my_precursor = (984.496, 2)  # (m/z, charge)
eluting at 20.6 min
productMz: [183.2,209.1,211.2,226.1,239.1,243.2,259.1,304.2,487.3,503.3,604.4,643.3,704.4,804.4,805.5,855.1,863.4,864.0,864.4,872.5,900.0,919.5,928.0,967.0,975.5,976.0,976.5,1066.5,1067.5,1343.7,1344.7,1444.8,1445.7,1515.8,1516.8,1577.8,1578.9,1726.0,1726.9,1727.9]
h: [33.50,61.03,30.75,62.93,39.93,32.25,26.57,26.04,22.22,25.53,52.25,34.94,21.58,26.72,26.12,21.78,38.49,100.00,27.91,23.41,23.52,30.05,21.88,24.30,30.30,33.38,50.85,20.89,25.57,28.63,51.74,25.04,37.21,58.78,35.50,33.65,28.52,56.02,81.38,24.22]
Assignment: NKPIATNYDFSITQNNK
Confidence: 99%
Calculated mass: 1966.9749 Da; Explained intensity: 35%; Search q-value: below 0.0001; Protein match: Secreted periplasmic Zn-dependent protease (Nmar_1647, A9A1M8)
What each peak is:
m/z 503.3: y4
m/z 604.4: y5 +T
m/z 804.4: y7 +SI
m/z 1066.5: y9 +DF
m/z 1343.7: y11 +NY
m/z 1444.8: y12 +T
m/z 1515.8: y13 +A
m/z 1726.0: y15 +PI
m/z 863.4: y15^2+
m/z 928.0: y16^2+ +K
m/z 243.2: b2 +NK
m/z 226.1: b2-NH3
m/z 975.5: precursor-H2O^2+
m/z 1516.8: y13 isotope

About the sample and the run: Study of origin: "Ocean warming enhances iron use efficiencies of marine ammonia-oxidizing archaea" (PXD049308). Origin (species): Nitrosopumilus maritimus SCM1. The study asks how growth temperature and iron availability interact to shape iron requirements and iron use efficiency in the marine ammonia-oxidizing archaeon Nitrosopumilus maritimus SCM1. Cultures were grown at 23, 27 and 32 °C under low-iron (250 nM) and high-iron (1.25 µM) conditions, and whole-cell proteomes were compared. Sample conditions: strain: SCM1; material: whole cells; medium: trace metal clean medium with 1 mM ammonia. Enzymatic digestion was performed using trypsin. The instrument in this experiment was Orbitrap Fusion. MS2 resolution: low (0.5 m/z tolerance).